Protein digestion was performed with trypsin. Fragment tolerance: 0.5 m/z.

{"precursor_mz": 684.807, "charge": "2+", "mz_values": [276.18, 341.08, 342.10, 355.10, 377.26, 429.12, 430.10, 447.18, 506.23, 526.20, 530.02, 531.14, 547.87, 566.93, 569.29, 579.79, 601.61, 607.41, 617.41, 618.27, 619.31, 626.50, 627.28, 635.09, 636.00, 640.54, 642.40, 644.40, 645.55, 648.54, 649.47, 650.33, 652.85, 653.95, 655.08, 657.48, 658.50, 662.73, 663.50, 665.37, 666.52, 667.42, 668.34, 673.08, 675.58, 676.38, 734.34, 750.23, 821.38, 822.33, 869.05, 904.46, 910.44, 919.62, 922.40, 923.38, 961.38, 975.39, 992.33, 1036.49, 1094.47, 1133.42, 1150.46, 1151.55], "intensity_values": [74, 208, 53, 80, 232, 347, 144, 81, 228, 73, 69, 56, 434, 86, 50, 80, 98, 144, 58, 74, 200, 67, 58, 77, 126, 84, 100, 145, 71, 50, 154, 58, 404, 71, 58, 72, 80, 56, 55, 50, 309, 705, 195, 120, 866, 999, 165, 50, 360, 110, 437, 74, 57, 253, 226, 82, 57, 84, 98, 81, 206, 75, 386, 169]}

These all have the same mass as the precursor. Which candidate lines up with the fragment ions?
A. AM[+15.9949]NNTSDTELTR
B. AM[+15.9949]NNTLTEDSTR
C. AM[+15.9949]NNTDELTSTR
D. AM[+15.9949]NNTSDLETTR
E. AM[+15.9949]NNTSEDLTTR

D; AM[+15.9949]NNTSDLETTR.

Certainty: very strong, 99%
Explained peaks: 276.18 y2 | 377.26 y3 | 429.12 b4-18 | 447.18 b4 | 506.23 y4 | 566.93 y10-18(2+) | 618.27 b6-17 | 619.31 y5 | 635.09 b6 | 649.47 y11(2+) | 675.58 precursor-18(2+) | 734.34 y6 | 750.23 b7 | 821.38 y7 | 822.33 y7 13C | 904.46 y8-18 | 922.40 y8 | 923.38 y8 13C | 975.39 b9-17 | 992.33 b9 | 1036.49 y9 | 1133.42 y10-17 | 1150.46 y10 | 1151.55 y10 13C